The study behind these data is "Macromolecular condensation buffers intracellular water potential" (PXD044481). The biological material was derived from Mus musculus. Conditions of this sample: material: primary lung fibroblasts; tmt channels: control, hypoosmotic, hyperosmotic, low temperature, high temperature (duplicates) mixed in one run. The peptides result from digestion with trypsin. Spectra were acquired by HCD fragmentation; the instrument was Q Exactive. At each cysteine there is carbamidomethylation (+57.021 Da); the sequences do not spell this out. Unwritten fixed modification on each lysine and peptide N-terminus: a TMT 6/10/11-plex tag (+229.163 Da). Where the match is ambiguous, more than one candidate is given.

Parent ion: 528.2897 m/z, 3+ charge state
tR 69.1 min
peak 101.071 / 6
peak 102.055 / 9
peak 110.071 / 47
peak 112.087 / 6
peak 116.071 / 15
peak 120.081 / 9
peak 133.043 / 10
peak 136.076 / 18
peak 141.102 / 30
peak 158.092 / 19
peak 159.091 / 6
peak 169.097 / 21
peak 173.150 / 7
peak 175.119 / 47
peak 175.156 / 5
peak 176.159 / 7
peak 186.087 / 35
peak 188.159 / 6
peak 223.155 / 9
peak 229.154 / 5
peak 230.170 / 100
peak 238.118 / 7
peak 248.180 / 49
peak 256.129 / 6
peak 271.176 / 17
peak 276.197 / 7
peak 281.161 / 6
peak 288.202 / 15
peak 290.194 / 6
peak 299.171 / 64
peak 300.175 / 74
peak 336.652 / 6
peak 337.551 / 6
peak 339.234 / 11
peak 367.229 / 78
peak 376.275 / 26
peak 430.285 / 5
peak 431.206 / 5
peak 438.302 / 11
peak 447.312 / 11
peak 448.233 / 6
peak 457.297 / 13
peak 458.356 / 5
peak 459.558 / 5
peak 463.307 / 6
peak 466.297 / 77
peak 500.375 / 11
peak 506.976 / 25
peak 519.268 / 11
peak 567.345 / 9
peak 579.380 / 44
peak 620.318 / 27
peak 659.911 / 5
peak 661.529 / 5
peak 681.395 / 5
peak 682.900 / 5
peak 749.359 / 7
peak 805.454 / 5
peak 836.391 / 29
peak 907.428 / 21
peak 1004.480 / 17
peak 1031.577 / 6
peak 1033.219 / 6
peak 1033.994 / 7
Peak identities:
102.055: immonium E
110.071: immonium H
112.087: immonium R-NH3
133.043: immonium C(cam)
141.102: int(PA-CO)
158.092: y1-NH3
169.097: int(PA)
175.119: y1
230.170: intact tag
238.118: int(PAS-H2O)
256.129: int(PAS)
271.176: y2-NH3
288.202: y2
290.194: b3++
339.234: a1
367.229: b1
431.206: y3-NH3
438.302: a2
448.233: y3
466.297: b2
519.268: y4
579.380: b3
620.318: y5
749.359: y6
836.391: y7
907.428: y8
1004.480: y9
Potential peptides: {"HVLPASETACLR": 0.99}
Molecular formula: C65[13C]4H116N19[15N]O20S
Monoisotopic mass: 1581.8500 Da
Share of listed intensity explained: 58%
Protein match: Protein canopy homolog 4 (Cnpy4, Q8BQ47)
Residues: 193-204
Taxon: Mus musculus
Precursor neutral mass: 1581.847 Da
Order taken from the database: none